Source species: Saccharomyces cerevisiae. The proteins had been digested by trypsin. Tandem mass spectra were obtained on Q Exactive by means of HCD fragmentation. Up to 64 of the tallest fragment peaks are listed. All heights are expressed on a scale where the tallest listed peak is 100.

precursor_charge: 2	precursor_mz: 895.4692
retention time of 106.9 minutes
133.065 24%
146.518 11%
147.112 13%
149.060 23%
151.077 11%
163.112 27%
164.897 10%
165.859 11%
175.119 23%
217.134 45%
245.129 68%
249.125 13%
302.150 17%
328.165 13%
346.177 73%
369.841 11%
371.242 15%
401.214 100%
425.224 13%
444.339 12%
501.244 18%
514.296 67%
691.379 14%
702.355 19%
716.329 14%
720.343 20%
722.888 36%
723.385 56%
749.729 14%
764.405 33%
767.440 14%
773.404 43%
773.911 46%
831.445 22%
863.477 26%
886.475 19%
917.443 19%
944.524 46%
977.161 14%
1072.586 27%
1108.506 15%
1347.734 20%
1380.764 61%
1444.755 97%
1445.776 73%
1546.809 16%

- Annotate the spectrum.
  175.119 (y1), 401.214 (y3), 514.296 (y4), 831.445 (y7), 944.524 (y8), 1072.586 (y9), 1347.734 (y11), 1444.755 (y12), 722.888 (y12 2+), 773.404 (y13 2+), 245.129 (b2), 346.177 (b3), 767.440 (y7-CH4SO), 1380.764 (y12-CH4SO), 764.405 (y13-H2O 2+), 328.165 (b3-H2O), 425.224 (b4-H2O), 217.134 (a2), 863.477 (prec-CH4SO 2+), 886.475 (prec-H2O 2+), 249.125 (int(FT)), 501.244 (int(PFQQ)), 723.385 (y12 2+ M+1), 773.911 (y13 2+ M+1)

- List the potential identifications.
  PFTPFQQLM[+15.9949]AVLPER, probability 0.99

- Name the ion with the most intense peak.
  The ion at m/z 401.214 is y3, corresponding to the last 3 residues (PER), charge 1+.